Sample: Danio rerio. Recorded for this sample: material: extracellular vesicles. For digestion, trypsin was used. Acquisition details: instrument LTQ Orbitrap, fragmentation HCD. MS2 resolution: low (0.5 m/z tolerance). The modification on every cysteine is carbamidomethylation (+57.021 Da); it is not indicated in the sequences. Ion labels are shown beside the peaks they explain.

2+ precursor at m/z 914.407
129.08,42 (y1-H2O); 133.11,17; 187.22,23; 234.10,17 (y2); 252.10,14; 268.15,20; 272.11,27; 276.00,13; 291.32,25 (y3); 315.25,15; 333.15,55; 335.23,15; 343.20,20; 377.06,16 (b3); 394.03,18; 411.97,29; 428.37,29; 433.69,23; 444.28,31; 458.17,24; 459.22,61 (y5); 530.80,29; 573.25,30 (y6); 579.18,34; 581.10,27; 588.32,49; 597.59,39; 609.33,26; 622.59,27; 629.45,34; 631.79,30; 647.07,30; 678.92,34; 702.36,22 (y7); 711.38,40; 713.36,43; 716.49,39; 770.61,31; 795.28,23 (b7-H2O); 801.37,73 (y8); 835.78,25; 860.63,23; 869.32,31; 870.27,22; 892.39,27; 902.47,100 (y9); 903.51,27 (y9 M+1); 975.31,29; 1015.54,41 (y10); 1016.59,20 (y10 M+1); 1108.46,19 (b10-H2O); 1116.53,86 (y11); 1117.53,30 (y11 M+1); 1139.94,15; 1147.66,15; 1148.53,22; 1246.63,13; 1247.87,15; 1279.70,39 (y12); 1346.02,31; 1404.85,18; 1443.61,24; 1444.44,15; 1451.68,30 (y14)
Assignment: TDCGDYTLTVENPAGSK (99%)
Mods: only the fixed ones
Calculated mass: 1826.7993 Da
Share of listed intensity explained: 37%
Backbone bonds with an ion: 11 of 16
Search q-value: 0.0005
Species: Danio rerio
Order not fixed by the main ion series: T1-C3, G4-D5, P13-A14, S16-K17